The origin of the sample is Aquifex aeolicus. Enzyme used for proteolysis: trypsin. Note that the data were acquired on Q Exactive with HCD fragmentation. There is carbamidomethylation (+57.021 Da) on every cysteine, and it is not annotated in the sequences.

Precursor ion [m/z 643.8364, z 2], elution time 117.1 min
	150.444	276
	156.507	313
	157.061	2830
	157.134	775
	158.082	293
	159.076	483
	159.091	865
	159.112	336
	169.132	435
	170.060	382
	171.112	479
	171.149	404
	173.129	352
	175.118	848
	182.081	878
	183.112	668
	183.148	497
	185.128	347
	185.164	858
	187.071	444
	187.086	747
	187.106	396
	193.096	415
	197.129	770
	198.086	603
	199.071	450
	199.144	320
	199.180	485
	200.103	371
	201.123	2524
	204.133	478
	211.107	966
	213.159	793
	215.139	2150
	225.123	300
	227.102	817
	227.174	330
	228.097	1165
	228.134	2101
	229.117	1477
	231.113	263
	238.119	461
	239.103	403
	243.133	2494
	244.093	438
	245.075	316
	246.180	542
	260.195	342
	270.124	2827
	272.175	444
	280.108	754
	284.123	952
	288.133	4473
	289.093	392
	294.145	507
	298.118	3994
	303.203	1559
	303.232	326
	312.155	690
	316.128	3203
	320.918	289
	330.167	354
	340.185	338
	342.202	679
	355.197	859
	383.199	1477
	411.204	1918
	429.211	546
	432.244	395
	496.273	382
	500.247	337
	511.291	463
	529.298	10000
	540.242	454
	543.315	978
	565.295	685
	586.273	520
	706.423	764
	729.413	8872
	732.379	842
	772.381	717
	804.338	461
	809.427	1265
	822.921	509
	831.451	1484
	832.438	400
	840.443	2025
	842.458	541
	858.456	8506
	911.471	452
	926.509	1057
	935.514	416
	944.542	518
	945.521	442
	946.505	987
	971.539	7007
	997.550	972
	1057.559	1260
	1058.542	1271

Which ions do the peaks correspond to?
internal-EG-CO 159.076
imm. W 159.091
internal-SL-CO 173.129
internal-SL-H2O 183.112
internal-EG 187.071
internal-SL 201.123
internal-LE-CO 215.139
internal-LE-H2O 225.123
internal-PE 227.102
internal-LE 243.133
y2 246.180
internal-PEG 284.123
a2 288.133
b2-H2O 298.118
y3 303.203
internal-LES-H2O 312.155
b2 316.128
internal-LES 330.167
internal-LPE 340.185
b3-H2O 411.204
b3 429.211
y4 432.244
y5-H2O 511.291
y5 529.298
b4-H2O 540.242
y7 729.413
y8-H2O 840.443
y8 858.456
y9 971.539

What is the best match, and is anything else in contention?
1. EWLESLPEGVK (0.99)

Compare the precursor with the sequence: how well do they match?
Theory gives m/z 643.8350; the error is then +2.2 ppm.

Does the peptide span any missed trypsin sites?
There are none.

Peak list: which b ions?
b2 and b3.

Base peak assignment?
For m/z 529.298, the assignment is y5: the last 5 residues (PEGVK), charge 1+.